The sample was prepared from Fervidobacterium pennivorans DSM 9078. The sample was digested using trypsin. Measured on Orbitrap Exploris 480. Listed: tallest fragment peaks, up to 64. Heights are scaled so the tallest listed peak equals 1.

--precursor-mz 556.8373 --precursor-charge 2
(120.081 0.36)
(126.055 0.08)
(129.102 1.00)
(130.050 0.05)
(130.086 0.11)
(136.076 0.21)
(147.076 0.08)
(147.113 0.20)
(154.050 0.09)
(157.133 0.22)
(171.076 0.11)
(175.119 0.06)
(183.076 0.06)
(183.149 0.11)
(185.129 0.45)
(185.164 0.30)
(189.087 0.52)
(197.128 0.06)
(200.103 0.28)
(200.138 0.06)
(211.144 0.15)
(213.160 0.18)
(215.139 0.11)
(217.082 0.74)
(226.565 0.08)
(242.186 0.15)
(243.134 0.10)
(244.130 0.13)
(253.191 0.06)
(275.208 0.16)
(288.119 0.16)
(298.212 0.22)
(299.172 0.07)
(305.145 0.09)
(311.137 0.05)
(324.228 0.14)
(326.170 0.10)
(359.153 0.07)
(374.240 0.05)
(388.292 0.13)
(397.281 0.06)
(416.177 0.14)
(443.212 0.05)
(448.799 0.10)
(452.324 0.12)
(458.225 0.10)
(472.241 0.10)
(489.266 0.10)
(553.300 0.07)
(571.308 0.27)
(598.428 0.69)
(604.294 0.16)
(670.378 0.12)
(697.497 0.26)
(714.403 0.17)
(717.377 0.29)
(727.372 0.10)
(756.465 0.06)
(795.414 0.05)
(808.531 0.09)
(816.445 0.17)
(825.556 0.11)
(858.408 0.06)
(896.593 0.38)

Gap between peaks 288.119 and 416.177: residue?
The gap comes to 128.058. The residue that fits is glutamine (Q), residue mass 128.059.

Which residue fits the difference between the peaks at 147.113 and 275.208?
Gap of 128.095 observed, consistent with residue mass 128.095 for lysine (K).

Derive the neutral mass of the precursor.
That works out to 1111.660 Da: (m/z − 1.00728) × 2.

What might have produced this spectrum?
1. SEAQVPILKK	very strong

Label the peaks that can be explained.
129.10 is y(1)-H2O+ | 217.08 is b(2)+ | 598.43 is y(5)+ | 189.09 is a(2)+ | 896.59 is y(8)+ | 697.50 is y(6)+ | 147.11 is y(1)+ | 275.21 is y(2)+ | 288.12 is b(3)+ | 416.18 is b(4)+ | 324.23 is internal-PIL | 388.29 is y(3)+ | 452.32 is internal-PILK | 825.56 is y(7)+ | 130.09 is y(1)-NH3+ | 448.80 is y(8)++ | 808.53 is y(7)-NH3+ | 299.17 is internal-AQV

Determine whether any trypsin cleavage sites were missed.
1, located after K9.

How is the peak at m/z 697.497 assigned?
m/z 697.497 is labelled y(6)+, which refers to the last 6 residues (VPILKK), charge 1+.